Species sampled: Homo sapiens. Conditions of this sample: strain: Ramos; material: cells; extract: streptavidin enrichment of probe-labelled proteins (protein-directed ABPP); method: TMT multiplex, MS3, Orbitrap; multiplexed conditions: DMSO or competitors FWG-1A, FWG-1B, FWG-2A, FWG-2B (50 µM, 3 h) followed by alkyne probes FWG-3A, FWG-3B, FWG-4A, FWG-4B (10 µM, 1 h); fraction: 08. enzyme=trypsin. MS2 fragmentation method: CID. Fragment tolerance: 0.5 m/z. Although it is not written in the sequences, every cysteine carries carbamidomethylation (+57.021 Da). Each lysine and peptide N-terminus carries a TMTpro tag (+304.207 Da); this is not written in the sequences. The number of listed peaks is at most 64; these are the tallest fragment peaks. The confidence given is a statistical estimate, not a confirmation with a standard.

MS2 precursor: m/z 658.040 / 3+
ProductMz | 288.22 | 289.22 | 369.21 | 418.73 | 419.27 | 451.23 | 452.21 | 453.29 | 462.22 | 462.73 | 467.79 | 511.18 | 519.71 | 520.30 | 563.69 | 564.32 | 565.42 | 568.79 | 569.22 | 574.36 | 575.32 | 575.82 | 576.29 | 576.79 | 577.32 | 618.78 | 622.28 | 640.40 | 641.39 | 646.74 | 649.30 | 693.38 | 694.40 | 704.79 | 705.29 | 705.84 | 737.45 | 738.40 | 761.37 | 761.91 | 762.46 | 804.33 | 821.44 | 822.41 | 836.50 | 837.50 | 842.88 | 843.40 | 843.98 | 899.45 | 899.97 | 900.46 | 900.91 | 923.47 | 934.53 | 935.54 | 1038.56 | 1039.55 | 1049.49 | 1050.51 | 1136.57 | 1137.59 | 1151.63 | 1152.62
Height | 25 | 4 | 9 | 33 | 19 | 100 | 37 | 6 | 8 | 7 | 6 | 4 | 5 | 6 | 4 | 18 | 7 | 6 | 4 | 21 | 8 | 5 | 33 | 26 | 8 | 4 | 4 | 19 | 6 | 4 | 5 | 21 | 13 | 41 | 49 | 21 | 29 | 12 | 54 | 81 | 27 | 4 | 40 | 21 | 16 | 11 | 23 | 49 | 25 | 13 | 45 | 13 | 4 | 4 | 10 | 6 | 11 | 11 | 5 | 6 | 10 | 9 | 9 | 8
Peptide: AVVYVSDIQELYIR
Reliability: 99%
Could also be: none close
Modified residues: only the fixed ones | Monoisotopic mass: 1971.1002 Da | Explained intensity: 66% | Bonds covered: 11 of 13 | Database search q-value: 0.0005 | From protein: Nuclear pore membrane glycoprotein 210 (NUP210, Q8TEM1) | Location: 971-984 | Taxon: Homo sapiens
Identified fragments: 288.22 is y2 +IR; 451.23 is y3 +Y; 564.32 is y4 +L; 693.38 is y5 +E; 821.44 is y6 +Q; 934.53 is y7 +I; 467.79 is y7++; 1049.49 is y8 +D; 1136.57 is y9 +S; 568.79 is y9++; 618.78 is y10++ +V; 574.36 is b3 +AVV; 737.45 is b4 +Y; 369.21 is b4++; 836.50 is b5 +V; 418.73 is b5++; 923.47 is b6 +S; 1038.56 is b7 +D; 519.71 is b7++; 1151.63 is b8 +I; 576.29 is b8++; 640.40 is b9++ +Q; 705.29 is b10++ +E; 761.91 is b11++ +L; 843.40 is b12++ +Y; 899.97 is b13++ +I; 804.33 is y6-NH3; 452.21 is y3 isotope; 565.42 is y4 isotope; 575.32 is b3 isotope; 738.40 is b4 isotope; 822.41 is y6 isotope; 935.54 is y7 isotope; 1137.59 is y9 isotope